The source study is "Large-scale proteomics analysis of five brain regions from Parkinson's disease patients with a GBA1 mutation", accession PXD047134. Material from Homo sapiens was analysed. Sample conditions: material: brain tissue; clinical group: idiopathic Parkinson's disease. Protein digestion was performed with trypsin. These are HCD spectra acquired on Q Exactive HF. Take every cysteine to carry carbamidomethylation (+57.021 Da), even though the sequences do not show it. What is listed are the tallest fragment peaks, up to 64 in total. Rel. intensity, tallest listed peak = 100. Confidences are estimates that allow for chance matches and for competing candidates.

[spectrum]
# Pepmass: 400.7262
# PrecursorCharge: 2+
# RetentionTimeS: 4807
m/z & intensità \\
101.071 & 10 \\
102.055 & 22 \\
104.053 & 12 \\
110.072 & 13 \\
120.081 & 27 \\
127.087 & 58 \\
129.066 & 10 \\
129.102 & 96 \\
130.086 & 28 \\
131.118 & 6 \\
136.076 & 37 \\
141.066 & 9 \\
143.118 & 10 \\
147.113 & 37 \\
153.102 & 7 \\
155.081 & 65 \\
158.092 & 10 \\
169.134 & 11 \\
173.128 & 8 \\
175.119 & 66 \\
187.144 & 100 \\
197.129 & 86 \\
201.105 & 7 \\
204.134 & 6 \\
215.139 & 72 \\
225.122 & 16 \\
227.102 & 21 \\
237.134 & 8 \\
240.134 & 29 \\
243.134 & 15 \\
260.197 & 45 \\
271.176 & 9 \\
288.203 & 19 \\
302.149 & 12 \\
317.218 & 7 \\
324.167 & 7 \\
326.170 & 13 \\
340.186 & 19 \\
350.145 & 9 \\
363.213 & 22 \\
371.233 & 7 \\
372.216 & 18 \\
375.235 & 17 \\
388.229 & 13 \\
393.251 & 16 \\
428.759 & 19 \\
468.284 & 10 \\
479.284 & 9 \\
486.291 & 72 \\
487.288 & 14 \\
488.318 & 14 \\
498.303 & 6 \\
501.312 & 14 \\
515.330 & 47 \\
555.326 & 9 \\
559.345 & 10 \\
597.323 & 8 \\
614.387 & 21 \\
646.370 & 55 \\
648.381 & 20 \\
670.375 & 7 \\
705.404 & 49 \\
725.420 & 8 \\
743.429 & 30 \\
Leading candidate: GPMNILR
Est. probability: 95%
Chemical formula: C34H61N11O9S
Calculated monoisotopic mass: 799.4374 Da
Mass error: +0.5 ppm
Matched intensity: 26%
Backbone bonds with an ion: 5 of 6
Source protein: Gamma-aminobutyric acid receptor subunit alpha-2 (GABRA2, P47869)
Protein positions: 106-112
Organism: Homo sapiens
Neutral mass: 799.438 Da
Peak annotations:
| m/z | ion |
|---|---|
| 104.053 | imm M |
| 127.087 | a2 |
| 155.081 | b2 |
| 158.092 | y1-NH3 |
| 175.119 | y1 |
| 271.176 | y2-NH3 |
| 288.203 | y2 |
| 372.216 | y6 2+ |
| 498.303 | y4-NH3 |
| 515.330 | y4 |
| 646.370 | y5 |
| 743.429 | y6 |